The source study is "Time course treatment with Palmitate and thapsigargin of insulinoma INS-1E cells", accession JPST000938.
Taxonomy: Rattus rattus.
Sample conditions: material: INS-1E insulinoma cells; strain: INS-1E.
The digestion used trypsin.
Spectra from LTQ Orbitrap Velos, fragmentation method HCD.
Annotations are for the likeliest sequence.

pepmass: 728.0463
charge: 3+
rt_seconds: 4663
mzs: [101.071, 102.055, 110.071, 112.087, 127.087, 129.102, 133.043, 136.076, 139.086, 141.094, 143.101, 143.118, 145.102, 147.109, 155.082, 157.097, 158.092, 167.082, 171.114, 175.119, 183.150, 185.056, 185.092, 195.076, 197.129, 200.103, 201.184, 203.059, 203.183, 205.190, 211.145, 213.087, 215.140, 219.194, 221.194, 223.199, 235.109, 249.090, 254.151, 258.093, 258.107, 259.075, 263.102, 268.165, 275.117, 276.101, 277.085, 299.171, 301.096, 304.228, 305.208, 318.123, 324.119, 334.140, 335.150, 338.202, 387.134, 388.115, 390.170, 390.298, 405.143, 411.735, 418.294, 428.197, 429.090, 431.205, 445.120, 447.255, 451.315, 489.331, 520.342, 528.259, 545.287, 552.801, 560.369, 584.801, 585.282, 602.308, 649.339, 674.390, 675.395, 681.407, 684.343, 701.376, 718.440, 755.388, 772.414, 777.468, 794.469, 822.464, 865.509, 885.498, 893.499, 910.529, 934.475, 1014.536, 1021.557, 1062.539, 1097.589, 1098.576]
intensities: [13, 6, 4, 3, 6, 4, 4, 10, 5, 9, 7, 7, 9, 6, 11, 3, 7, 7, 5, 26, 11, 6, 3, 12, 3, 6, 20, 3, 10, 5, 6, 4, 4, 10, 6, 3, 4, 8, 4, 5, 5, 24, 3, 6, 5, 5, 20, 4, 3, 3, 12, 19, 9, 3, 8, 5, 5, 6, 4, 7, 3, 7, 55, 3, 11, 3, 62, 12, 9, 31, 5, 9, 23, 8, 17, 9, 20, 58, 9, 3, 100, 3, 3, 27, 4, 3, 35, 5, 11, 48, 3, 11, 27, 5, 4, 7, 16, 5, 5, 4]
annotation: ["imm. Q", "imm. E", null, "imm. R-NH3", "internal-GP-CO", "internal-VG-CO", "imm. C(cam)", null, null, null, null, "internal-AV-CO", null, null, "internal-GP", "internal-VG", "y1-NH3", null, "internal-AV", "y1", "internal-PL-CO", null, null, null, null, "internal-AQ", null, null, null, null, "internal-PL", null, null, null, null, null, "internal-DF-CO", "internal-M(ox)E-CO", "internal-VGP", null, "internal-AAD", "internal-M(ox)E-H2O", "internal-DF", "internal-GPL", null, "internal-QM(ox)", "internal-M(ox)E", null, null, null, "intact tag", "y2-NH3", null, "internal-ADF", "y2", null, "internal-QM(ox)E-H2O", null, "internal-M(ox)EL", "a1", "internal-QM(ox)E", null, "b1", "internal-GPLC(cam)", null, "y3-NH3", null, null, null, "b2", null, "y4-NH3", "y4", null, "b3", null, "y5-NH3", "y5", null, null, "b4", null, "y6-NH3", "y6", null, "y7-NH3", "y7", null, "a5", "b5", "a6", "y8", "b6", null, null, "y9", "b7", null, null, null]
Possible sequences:
  (itraq8)-LAADFAQM(ox)ELAVGPLC(cam)R [very strong, 99%]
PTMs: an iTRAQ 8-plex tag on the N-terminus, oxidation on M8 and carbamidomethylation on C16 | Precursor mass error: -2.7 ppm | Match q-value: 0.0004